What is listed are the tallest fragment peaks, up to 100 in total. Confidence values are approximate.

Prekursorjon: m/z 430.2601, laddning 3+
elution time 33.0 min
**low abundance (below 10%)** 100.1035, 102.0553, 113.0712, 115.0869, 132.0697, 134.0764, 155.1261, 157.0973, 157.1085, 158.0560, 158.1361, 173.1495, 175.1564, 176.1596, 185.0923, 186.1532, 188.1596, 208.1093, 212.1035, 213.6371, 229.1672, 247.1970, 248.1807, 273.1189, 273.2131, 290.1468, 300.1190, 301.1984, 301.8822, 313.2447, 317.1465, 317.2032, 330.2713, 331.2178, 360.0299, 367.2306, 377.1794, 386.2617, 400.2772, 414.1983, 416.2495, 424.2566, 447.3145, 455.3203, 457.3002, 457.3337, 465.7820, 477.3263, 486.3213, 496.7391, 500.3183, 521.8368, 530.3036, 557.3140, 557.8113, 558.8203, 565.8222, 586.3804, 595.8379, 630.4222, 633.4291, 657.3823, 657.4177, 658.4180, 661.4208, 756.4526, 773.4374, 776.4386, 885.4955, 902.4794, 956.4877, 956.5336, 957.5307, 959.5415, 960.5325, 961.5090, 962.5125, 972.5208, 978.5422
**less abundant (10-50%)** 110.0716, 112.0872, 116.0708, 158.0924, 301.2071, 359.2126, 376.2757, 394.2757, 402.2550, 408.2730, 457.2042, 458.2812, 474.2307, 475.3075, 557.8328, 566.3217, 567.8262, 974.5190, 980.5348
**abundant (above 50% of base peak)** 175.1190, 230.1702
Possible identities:
1) [TMT6plex]-EVK[TMT6plex]PSDR (secure, 99%)
Formula: C50[13C]8H99N13[15N]2O17 | Calculated monoisotopic mass: 1287.7552 Da | Precursor mass error: +2.5 ppm | Protein: Titin (Ttn, A2ASS6) | Taxon: Mus musculus | Precursor neutral mass: 1287.758 Da
Labelled peaks:
y1 175.12
cleaved tag 230.17
b3++ 408.27
b1 359.21
y4 474.23
b2 458.28
b6++ 557.83
imm(R-NH3) 112.09
y1-NH3 158.09
y4-NH3 457.20
a1 331.22
y6++ 465.78
imm(E) 102.06
y2-NH3 273.12
internal PSD 300.12
b5++ 500.32
y1-H2O 157.11
y3 377.18
y2 290.15
y5++ 416.25
prec-H2O+++ 424.26

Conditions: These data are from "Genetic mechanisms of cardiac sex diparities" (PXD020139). The material is from Mus musculus. The proteins were cleaved with trypsin. Fragmentation by HCD; spectra measured on Q Exactive HF.